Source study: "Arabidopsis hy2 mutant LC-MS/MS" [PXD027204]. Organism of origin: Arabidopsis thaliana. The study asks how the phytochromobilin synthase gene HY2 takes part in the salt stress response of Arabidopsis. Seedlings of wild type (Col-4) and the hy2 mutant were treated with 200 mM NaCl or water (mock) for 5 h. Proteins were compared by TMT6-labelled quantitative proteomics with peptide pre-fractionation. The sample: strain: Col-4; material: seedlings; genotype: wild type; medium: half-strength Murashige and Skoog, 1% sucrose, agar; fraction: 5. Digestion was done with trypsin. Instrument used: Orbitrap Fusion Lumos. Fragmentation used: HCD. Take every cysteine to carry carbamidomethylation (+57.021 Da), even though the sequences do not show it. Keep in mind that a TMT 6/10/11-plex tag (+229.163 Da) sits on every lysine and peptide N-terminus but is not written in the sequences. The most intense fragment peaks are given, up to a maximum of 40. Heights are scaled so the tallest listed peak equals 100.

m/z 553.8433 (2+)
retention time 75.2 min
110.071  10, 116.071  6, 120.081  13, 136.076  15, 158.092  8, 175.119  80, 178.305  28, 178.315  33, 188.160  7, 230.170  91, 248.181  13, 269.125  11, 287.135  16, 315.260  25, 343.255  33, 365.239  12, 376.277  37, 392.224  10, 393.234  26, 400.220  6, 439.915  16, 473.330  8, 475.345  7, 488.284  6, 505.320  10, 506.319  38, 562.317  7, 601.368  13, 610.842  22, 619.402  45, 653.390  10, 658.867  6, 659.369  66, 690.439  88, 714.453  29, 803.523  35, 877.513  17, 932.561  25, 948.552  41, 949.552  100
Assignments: 175.119 = y1 +R | 488.284 = y4 +ALE | 601.368 = y5 +L | 714.453 = y6 +L | 393.234 = b1 +Y | 506.319 = b2 +L | 619.402 = b3 +L | 690.439 = b4 +A | 803.523 = b5 +L | 932.561 = b6 +E | 158.092 = y1-NH3 | 287.135 = y2-NH3 | 400.220 = y3-NH3 | 365.239 = a1 | 136.076 = Y immonium | 230.170 = cleaved tag
Proposed sequence: YLLALER
Assignment confidence: 0.99
Other contenders: none close
Mods: only the fixed ones | Chemical formula: C49[13C]4H88N11[15N]O13 | Calculated monoisotopic mass: 1105.6698 Da | Matched intensity: 50% | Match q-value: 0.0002 | Observed mass: 1105.672 Da | Residues whose order the peaks leave open: none